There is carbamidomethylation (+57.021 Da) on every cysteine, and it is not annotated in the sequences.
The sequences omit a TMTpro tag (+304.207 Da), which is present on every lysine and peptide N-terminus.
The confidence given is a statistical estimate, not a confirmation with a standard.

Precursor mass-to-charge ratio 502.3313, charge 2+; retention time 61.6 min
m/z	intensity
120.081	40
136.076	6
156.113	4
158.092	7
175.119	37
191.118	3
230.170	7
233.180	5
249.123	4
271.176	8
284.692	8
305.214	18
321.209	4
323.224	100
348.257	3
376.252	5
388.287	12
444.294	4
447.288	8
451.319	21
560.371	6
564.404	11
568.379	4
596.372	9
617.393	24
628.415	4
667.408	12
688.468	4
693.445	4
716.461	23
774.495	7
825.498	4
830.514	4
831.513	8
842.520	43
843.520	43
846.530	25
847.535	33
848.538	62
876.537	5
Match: AALGVLR
Conf.: very strong, 98%
PTMs: only the fixed ones; Theoretical neutral mass: 1002.6511 Da; Precursor error: -3.0 ppm; Protein: NADPH:adrenodoxin oxidoreductase, mitochondrial (FDXR, P22570)
What each peak is: 158.092 is y1-NH3; 175.119 is y1; 271.176 is y2-NH3; 305.214 is whole tag; 348.257 is a1; 376.252 is b1; 444.294 is y4; 447.288 is b2; 560.371 is b3; 617.393 is b4; 628.415 is y6; 688.468 is a5; 716.461 is b5

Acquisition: Sample source (organism): Homo sapiens. Digest: trypsin. Instrument: Orbitrap Exploris 480 (fragmentation by HCD).